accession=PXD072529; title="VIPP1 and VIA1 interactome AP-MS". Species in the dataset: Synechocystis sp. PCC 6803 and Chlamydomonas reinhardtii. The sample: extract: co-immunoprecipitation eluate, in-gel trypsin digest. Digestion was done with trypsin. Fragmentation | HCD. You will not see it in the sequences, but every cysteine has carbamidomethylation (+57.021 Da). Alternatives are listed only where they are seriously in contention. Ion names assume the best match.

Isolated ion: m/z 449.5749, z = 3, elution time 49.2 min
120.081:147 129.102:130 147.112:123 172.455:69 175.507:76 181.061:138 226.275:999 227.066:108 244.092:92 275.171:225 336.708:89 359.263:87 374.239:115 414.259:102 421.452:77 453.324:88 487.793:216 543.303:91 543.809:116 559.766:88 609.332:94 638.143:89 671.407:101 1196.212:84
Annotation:
- imm F, 120.08
- y1-H2O, 129.10
- y1, 147.11
- b2-H2O, 227.07
- y3, 275.17
- y4, 374.24
- y8++, 414.26
- y9++, 487.79
- y10-NH3++, 543.30
- y10-NH3++ iso1, 543.81
- y11++, 609.33
- y7, 671.41
Interpretation: EDQFRPSLVGAK
Confidence: secure, 99%
Also possible: nothing close
Modified residues: none
Calculated monoisotopic mass: 1345.6990 Da
Mass error: +2.9 ppm
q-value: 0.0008
Source protein: Uncharacterized protein (CHLRE_07g332300v5, A0A2K3DJX6)
Location: 800-811
Precursor neutral mass: 1345.703 Da
Stretches of unproven order: D2-Q3, P6-L8, G10-A11